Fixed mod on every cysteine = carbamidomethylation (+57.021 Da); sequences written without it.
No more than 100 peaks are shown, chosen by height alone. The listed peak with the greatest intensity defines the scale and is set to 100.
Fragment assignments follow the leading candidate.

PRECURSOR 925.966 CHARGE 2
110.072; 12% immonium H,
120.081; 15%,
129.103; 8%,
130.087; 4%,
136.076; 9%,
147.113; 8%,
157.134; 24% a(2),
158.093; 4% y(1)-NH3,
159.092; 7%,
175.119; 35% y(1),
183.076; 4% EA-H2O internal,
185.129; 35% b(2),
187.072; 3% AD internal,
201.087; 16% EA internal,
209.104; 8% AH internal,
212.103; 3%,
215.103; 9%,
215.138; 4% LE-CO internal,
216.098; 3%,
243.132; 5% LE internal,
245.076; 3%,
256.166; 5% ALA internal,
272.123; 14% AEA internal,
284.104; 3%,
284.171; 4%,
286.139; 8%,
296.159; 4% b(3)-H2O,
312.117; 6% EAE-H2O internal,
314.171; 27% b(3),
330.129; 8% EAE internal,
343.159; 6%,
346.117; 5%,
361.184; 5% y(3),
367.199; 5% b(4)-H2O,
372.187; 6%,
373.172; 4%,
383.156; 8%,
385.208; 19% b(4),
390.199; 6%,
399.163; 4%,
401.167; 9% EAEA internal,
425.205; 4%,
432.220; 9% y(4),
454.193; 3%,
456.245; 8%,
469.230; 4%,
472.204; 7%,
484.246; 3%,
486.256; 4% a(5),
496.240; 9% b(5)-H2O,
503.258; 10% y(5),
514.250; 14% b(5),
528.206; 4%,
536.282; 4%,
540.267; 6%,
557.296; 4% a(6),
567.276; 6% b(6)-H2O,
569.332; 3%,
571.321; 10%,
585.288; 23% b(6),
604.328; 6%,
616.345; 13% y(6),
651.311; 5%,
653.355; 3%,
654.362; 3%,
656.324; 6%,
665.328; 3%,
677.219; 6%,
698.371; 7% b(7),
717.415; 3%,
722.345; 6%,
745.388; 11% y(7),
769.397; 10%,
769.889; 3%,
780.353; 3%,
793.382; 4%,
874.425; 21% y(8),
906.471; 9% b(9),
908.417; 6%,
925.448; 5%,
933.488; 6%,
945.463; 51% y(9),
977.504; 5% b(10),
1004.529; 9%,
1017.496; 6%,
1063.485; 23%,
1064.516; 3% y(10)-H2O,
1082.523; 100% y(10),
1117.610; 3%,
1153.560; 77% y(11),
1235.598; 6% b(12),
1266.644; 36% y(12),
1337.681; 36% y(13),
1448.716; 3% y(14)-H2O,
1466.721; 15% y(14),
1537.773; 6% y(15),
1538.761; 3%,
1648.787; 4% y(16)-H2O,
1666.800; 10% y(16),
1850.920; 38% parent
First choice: ALEAEALAHAEELAAADR
Confidence: 0.99
Modified residues: none | Formula: C78H127N23O29 | Intensity explained: 72% | Cleavages seen: 15 of 17 | Order not shown by the fragments: A1-L2, A16-D17

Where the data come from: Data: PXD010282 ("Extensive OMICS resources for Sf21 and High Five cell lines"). Species in the dataset: Spodoptera frugiperda and Trichoplusia ni. Sample conditions: strain: Sf21; material: cells; extract: tryptic peptides, high pH reversed-phase prefractionated; method: MaxQuant Andromeda peak list, HCD FTMS. The sample was digested using trypsin. Peaks come from MaxQuant's processed lists, in which most multiply charged fragments are given as 1+.